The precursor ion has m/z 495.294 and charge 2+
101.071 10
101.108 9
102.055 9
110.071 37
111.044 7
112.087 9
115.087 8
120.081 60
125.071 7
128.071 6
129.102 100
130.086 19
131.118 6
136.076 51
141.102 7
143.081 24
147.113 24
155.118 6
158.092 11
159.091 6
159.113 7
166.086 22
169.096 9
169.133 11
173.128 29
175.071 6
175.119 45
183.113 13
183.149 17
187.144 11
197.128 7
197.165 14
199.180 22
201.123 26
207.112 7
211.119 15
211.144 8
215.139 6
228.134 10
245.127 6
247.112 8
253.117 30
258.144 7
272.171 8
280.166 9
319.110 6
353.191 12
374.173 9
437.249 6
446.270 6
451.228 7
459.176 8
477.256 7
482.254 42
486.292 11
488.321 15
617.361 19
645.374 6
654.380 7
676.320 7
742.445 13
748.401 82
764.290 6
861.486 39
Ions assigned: a1+ (101.11), imm. E (102.06), imm. R-NH3 (112.09), y1-NH3+ (158.09), y1+ (175.12), y2-NH3+ (245.13), internal-LME (374.17), precursor-H2O++ (486.29), y4+ (488.32), y5+ (617.36), y6+ (748.40), y7+ (861.49)
Putative peptide: KLMEILSR, 99%
PTMs: none
Formula: C43H80N12O12S
Calculated monoisotopic mass: 988.5739 Da
Share of listed intensity explained: 25%
Backbone bonds with an ion: 5 of 7
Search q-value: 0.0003
Neutral mass: 988.573 Da
Order not shown by the fragments: I5-S7

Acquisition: Organism of origin: Drosophila melanogaster. Proteolysis was carried out with trypsin. Acquired on Q Exactive with HCD.